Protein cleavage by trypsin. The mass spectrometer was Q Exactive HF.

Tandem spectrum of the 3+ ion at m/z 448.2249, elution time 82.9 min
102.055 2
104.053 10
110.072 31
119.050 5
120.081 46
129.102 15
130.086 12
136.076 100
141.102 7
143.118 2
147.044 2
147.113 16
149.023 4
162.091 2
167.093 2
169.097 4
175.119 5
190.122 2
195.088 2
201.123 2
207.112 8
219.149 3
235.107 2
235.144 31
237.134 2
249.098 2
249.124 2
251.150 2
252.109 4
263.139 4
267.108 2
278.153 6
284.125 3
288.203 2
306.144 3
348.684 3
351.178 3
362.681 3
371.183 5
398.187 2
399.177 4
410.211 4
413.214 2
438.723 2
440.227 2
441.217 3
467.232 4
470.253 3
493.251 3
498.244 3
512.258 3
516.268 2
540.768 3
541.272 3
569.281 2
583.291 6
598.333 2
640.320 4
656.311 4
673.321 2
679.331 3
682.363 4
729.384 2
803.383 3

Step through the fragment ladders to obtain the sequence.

Precursor m/z = 448.2249, charge = 3+, neutral mass = 1341.653 Da.

For the y series, read from the C-terminus and start from water plus a proton (19.018):
y1 147.113: +128.095 = K
y2 278.153: +131.040 = M
y3 441.217: +163.064 = Y
y4 512.258: +71.041 = A
y5 583.291: +71.033 = A
y6 682.363: +99.072 = V
Last y ion to whole peptide (MH+): 660.30 = a gap of unknown composition

The b-ion series, read from the N-terminus, with a start of 1.007 (one proton):
b2 263.139: +262.132 = maybe V + Y; order not shown
b3 410.211: +147.072 = F
b4 467.232: +57.021 = G

Joining the ladders at b 467.232 and y 682.363: 194.07 = maybe G + H; order not shown

The steps fix [262.132 Da]FG[194.07 Da]VAAYMK, where a mass stands for residues that they leave open.

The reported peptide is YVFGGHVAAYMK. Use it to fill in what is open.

YV accounts for the 262.132 gap (calc. 262.132).
GH accounts for the 194.07 gap (calc. 194.080).
Its calculated mass is 1341.654 Da, and the precursor gives 1341.653.

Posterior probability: 99%
Fragment matches:
imm(Y) 136.076
imm(F) 120.081
a(2) 235.144
imm(H) 110.072
y(1) 147.113
y(1)-H2O 129.102
y(1)-NH3 130.086
imm(M) 104.053
internal-AY-CO 207.112
y(2) 278.153
y(5) 583.291
internal-GGH 252.109
y(6) 682.363
internal-FGGH 399.177
b(2) 263.139
b(3) 410.211
b(4) 467.232
internal-GGHV 351.178
y(4) 512.258
y(10)²⁺ M+1 541.272
y(3) 441.217
y(10)²⁺ 540.768
internal-AAY 306.144
internal-GH 195.088
y(8)²⁺ 438.723
internal-GH-CO 167.093
internal-HV 237.134
internal-AY 235.107